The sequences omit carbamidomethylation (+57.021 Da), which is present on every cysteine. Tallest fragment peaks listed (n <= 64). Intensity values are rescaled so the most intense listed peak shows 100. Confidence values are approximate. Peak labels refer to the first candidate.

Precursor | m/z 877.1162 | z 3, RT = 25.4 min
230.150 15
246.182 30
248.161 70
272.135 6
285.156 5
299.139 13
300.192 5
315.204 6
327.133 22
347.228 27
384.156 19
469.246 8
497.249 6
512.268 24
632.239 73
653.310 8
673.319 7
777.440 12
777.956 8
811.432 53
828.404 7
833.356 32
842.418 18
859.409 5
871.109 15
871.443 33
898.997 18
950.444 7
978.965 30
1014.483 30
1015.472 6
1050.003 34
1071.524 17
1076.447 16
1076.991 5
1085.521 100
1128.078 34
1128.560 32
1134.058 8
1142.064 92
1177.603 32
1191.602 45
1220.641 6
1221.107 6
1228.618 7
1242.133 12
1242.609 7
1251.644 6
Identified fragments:
248.161 y2
347.228 y3
777.440 y15(2+)
898.997 y18(2+)
272.135 b2
833.356 b8
1076.447 b11
673.319 b13(2+)
842.418 b16(2+)
950.444 b18(2+)
978.965 b19(2+)
1014.483 b20(2+)
1050.003 b21(2+)
1085.521 b22(2+)
1142.064 b23(2+)
1191.602 b24(2+)
1242.133 b25(2+)
230.150 y2-18
1228.618 y25-17(2+)
1076.991 b22-17(2+)
871.109 precursor-18(3+)
871.443 precursor-17(3+)
Peptide: RDGFGGQDGGELRPLQSEGAAALVTK (0.99)
PTMs: none
Chemical formula: C111H181N35O39
Explained intensity: 59%
Cleavages seen: 13 of 25
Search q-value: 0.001
From protein: Prolyl hydroxylase EGLN2 (EGLN2, Q96KS0)
Residues: 77-102
Organism: Homo sapiens
Neutral mass: 2628.327 Da
Specificity: one end was not made by the enzyme
Order not shown by the fragments: R1-D2, G3-D8, G9-E11, L12-R13, P14-Q16, S17-E18

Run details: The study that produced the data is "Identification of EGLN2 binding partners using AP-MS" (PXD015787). organism=Homo sapiens. The sample: material: cell lysate GST pull-down; extract: GST affinity purification, tryptic peptides. Digestion protease: trypsin. Spectra were acquired by HCD fragmentation; the instrument was Q Exactive.